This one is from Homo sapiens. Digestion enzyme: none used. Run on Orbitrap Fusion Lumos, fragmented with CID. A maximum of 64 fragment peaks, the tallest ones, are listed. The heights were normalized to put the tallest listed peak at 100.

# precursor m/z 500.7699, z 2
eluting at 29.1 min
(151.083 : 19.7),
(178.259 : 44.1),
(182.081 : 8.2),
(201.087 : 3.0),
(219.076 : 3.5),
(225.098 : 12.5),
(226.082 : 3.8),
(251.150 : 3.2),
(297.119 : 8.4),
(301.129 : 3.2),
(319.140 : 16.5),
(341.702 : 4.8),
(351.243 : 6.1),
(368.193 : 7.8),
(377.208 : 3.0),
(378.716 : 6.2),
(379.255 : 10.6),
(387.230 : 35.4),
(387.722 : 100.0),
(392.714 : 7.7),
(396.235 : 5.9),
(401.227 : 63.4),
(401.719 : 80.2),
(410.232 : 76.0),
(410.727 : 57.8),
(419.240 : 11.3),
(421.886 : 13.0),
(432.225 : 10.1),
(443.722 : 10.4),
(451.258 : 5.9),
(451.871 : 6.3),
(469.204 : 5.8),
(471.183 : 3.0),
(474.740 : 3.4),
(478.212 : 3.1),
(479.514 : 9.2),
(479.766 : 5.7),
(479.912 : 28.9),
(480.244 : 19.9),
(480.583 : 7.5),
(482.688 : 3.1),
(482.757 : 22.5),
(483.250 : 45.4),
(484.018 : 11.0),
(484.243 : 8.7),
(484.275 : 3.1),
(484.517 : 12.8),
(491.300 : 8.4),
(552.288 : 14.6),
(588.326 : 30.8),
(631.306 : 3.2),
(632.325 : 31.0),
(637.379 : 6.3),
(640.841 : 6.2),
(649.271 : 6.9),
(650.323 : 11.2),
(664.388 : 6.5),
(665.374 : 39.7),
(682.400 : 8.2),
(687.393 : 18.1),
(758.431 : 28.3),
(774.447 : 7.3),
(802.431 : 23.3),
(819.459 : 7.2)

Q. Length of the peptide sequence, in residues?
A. 8 residues.

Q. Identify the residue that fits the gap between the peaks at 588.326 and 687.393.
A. Spacing 99.067 -> valine (V), residue mass 99.068.

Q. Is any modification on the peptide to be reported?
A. No, there is none to report.

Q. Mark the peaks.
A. y1 at 182.081 | b2-H2O at 225.098 | b2-NH3 at 226.082 | int. LH at 251.150 | b3-NH3 at 297.119 | y2-H2O at 301.129 | y2 at 319.140 | b6^2+ at 341.702 | b7-H2O^2+ at 401.227 | b7-NH3^2+ at 401.719 | b7^2+ at 410.232 | y3 at 432.225 | b5-NH3 at 552.288 | y4 at 588.326 | b6-H2O at 664.388 | b6-NH3 at 665.374 | b6 at 682.400 | y5 at 687.393 | y6 at 758.431 | b7-NH3 at 802.431 | b7 at 819.459

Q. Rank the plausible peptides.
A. QNAVRLHY
Confidence: 0.99

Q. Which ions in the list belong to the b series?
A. b6 and b7.

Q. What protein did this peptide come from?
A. Catenin beta-1 (CTNNB1, P35222), residues 482 to 489.